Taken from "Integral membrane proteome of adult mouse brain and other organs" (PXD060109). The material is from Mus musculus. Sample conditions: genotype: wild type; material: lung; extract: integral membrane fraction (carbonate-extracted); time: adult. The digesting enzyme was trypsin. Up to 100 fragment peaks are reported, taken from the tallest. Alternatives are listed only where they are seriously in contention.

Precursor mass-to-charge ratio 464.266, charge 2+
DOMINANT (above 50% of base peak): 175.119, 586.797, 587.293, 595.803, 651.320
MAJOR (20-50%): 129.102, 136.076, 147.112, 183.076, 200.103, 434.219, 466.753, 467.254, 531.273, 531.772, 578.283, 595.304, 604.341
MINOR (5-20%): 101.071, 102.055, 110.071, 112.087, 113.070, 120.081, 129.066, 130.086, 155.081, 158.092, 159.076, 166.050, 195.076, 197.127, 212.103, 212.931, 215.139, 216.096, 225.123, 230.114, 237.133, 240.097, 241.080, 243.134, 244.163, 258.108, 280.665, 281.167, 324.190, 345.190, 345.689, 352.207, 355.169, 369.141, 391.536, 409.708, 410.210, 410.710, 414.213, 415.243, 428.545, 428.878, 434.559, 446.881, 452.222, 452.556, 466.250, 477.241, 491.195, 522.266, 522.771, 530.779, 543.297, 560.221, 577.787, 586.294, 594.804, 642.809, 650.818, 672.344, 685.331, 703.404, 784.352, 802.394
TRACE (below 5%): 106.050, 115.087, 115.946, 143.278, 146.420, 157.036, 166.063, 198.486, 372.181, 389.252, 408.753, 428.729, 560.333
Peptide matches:
1) [Gln->pyro-Glu]-QLVSQNKK (90%)
Elemental formula: C40H70N12O13
Share of listed intensity explained: 12%
Bonds covered: 5 of 7
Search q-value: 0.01
Source protein: E3 UFM1-protein ligase 1 (Ufl1, Q8CCJ3)
Position in protein: 737-744
Residues the ladder does not order: S4-Q5, N6-K7
Peaks accounted for: 101.071: immonium Q, 129.102: y1-H2O, 130.086: y1-NH3, 147.112: y1, 197.127: a2, 225.123: b2, 324.190: b3, 352.207: y6++, 389.252: y3, 408.753: y7++, 522.266: b5-NH3, 604.341: y5, 703.404: y6